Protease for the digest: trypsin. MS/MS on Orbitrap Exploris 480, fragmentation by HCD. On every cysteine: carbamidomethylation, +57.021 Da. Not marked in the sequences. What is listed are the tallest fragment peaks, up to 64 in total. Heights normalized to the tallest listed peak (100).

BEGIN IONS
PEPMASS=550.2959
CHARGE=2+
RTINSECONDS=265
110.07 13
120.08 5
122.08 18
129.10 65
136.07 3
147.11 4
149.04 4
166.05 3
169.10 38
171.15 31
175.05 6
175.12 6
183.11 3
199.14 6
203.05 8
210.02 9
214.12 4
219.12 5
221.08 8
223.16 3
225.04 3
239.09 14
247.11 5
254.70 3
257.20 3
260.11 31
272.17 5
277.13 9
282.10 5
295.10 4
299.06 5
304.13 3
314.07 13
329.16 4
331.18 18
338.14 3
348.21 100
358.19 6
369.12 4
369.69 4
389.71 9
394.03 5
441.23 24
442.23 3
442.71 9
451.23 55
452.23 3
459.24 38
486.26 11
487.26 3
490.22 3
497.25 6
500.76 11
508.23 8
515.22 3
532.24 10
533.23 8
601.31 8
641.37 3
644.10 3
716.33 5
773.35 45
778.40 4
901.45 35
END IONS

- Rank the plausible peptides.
  VVKGDNNTPR (prob. 99%)

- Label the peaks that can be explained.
  171.15: a2, 175.12: y1, 199.14: b2, 272.17: y2, 442.23: y8-H2O^2+, 442.71: y8-NH3^2+, 451.23: y8^2+, 487.26: y4, 500.76: y9^2+, 601.31: y5, 716.33: y6, 773.35: y7, 901.45: y8

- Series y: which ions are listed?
  y1, y2, y4, y5, y6, y7, y8 and y9.

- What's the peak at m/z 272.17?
  The annotation at m/z 272.17 is y2, which stands for the last 2 residues (PR), charge 1+.